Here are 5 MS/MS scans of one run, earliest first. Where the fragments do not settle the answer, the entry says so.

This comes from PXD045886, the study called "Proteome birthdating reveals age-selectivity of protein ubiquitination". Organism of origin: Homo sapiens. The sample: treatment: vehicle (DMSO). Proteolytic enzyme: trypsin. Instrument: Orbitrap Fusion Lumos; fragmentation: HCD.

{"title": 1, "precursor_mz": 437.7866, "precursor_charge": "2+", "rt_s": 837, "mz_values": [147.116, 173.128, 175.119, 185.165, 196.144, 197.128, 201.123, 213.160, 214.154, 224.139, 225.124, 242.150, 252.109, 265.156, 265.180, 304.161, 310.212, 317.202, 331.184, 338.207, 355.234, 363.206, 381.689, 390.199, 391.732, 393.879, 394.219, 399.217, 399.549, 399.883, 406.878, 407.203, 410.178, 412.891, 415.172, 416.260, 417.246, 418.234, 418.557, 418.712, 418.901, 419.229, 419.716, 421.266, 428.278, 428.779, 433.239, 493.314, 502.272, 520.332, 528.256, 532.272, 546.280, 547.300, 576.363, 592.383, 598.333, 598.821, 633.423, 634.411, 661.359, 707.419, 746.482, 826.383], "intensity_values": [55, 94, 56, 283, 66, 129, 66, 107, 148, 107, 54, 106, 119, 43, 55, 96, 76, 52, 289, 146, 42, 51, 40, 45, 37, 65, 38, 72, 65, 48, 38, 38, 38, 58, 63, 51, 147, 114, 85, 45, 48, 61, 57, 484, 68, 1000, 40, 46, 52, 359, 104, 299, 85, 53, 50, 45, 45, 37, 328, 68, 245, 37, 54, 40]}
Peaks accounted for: 265.180 y2 +NK(+4), 421.266 y4 +GV, 520.332 y5 +V, 633.423 y6 +I, 242.150 b2 +QL, 355.234 b3 +I, 224.139 b2-H2O, 225.124 b2-NH3, 338.207 b3-NH3, 493.314 b5-H2O, 592.383 b6-H2O, 214.154 a2, 428.779 prec-H2O++, 185.165 internal-IV-CO, 213.160 internal-IV
Leading candidate: QLIVGVNK(+4) (0.95)
Cleavages seen: 4 of 7; Observed mass: 873.559 Da

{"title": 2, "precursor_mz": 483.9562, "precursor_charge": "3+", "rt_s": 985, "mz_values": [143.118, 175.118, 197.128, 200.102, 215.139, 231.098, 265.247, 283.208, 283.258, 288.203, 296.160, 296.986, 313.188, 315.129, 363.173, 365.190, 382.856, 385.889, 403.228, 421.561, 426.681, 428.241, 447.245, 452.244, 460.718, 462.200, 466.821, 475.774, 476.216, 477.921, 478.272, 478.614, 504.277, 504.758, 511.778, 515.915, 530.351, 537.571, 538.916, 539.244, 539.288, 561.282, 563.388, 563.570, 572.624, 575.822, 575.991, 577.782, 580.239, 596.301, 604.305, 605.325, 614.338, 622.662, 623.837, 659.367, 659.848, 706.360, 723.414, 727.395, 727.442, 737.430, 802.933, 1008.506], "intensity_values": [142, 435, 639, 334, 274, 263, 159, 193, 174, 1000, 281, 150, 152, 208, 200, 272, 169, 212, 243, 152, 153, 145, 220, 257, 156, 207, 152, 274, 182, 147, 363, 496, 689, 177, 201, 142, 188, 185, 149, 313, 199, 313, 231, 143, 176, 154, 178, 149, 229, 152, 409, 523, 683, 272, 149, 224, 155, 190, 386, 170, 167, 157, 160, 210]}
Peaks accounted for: -
Leading candidate: none found
Observed mass: 1448.847 Da

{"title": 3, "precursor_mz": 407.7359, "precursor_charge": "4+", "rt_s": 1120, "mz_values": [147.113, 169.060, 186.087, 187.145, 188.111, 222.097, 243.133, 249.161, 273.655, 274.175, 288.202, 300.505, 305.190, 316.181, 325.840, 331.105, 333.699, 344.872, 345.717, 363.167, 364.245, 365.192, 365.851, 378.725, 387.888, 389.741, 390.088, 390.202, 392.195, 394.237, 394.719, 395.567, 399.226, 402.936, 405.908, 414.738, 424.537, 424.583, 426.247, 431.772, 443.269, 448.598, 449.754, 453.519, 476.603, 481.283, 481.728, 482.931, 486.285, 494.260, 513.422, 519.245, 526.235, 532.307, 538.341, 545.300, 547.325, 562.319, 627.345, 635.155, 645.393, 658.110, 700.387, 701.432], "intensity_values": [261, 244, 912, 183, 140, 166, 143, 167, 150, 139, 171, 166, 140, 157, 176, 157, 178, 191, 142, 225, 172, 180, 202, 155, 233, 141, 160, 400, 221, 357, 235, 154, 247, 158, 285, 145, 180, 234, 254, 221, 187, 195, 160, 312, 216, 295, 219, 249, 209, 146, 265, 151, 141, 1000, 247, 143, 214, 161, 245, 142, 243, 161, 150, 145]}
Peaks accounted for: 147.113 y1 +K, 532.307 y5, 645.393 y6 +L, 394.237 y8++ +AA, 424.583 y11+++ +K(gg)LE, 481.283 y13+++ +VA, 186.087 b2 +GQ, 449.754 y9-H2O++, 169.060 b2-NH3
Leading candidate: GQVAK(gg)LEAALGEAKK isolated at M+1 (0.60)
Observed mass: 1626.914 Da (M+1 peak)

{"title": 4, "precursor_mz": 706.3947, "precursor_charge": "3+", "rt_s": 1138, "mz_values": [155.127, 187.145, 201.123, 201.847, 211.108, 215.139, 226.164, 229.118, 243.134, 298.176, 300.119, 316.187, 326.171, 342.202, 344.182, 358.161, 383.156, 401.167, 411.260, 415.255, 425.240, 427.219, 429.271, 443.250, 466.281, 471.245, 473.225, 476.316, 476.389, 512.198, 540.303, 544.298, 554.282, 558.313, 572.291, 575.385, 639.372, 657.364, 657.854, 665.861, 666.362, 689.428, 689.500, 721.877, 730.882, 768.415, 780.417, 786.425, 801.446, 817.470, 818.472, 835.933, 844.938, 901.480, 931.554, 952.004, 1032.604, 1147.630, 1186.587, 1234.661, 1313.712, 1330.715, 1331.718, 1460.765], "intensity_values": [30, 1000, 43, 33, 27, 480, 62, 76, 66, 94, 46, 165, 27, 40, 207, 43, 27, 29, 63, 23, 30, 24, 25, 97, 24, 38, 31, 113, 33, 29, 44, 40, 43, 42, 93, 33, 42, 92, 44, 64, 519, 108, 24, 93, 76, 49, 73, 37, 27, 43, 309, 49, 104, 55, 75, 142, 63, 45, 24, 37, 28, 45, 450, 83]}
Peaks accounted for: -
Leading candidate: unassigned
Observed mass: 2116.162 Da

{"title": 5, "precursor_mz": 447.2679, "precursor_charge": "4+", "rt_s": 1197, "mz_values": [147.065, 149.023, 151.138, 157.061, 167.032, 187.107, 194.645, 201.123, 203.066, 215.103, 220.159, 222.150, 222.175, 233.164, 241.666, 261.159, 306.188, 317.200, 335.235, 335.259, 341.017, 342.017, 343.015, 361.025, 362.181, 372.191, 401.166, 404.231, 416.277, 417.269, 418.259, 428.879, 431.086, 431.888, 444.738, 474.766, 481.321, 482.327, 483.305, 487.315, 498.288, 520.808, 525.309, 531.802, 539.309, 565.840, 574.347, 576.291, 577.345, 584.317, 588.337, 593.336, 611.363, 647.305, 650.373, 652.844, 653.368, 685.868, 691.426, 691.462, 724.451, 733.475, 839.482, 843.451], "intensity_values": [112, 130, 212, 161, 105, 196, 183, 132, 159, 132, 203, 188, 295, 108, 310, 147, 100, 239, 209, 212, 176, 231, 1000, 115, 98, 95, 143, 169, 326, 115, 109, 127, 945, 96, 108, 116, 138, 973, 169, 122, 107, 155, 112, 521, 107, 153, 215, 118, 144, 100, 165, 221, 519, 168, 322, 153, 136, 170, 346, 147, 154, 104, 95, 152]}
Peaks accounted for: -
Leading candidate: unassigned
Observed mass: 1785.042 Da